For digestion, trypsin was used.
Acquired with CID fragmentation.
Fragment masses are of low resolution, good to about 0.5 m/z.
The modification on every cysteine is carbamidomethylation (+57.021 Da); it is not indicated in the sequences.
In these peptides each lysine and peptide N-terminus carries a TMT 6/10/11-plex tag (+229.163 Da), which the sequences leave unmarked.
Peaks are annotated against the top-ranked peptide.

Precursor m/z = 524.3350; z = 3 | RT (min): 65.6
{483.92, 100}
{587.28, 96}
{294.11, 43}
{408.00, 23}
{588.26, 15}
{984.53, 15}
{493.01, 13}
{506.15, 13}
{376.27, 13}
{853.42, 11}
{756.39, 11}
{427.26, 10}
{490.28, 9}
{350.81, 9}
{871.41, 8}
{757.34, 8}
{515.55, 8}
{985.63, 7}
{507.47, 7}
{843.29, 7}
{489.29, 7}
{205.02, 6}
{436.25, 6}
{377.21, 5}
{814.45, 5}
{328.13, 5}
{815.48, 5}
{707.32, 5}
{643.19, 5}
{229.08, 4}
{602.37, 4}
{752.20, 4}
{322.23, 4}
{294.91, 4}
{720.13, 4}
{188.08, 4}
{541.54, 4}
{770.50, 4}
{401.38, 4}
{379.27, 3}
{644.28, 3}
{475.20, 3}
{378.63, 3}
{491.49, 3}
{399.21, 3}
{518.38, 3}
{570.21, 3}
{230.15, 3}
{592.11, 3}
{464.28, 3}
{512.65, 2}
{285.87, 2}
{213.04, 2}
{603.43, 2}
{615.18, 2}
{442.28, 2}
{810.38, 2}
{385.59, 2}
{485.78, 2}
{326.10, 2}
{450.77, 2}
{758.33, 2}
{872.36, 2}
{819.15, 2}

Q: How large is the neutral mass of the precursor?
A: Using (m/z − 1.00728) × 3, the mass is 1569.983 Da.

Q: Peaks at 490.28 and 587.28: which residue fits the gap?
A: A residue mass of 97.05, that of proline (P), matches the observed gap of 97.00.

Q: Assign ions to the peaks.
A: {"376.27": "y1 +K", "490.28": "y2 +N", "587.28": "y3 +P", "294.11": "y3 2+", "350.81": "y4 2+ +L", "770.50": "b5", "871.41": "b6 +T", "436.25": "b6 2+", "984.53": "b7 +L", "493.01": "b7 2+", "853.42": "b6-H2O", "427.26": "b6-H2O 2+", "483.92": "b7-H2O 2+", "588.26": "y3 13C", "872.36": "b6 13C", "985.63": "b7 13C"}

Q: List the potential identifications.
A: ILNSLTLPNK (prob. 99%)